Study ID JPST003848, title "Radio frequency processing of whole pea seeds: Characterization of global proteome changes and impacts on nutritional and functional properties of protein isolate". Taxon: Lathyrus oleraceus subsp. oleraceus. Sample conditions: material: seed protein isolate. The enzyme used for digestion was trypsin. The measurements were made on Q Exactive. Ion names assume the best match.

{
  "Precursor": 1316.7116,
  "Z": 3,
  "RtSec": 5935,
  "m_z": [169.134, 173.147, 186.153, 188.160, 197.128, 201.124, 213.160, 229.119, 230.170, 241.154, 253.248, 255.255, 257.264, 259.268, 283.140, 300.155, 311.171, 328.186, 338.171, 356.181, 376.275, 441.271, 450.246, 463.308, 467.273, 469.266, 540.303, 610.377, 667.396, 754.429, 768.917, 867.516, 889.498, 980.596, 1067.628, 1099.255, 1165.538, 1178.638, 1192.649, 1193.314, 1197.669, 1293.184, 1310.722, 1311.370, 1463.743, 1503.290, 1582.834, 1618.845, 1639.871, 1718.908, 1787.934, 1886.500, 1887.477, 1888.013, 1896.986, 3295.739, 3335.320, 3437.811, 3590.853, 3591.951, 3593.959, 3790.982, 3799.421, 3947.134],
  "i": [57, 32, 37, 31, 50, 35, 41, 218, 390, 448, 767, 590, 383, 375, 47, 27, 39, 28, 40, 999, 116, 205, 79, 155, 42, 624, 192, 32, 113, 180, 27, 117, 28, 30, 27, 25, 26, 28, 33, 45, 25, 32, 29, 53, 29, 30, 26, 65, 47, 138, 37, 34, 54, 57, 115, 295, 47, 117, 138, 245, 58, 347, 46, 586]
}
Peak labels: 376.28 = y1 +K[TMT6plex] | 463.31 = y2 +S | 610.38 = y3 +F | 667.40 = y4 +G | 754.43 = y5 +S | 867.52 = y6 +L | 1718.91 = y29^2+ | 213.16 = b2 +VL | 328.19 = b3 +D | 441.27 = b4 +L | 230.17 = cleaved tag
Top hit: VLDLAIPVNRPGQLQSFLLSGNQNQQSYLSGFSK[TMT6plex] (0.90)
PTMs: a TMT 6/10/11-plex tag on K34; Chemical formula: C174[13C]4H284N47[15N]O53; Mass error: +0.6 ppm; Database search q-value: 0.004; Measured neutral mass: 3947.113 Da; Residues the ladder does not order: V1-L2, I6-Y28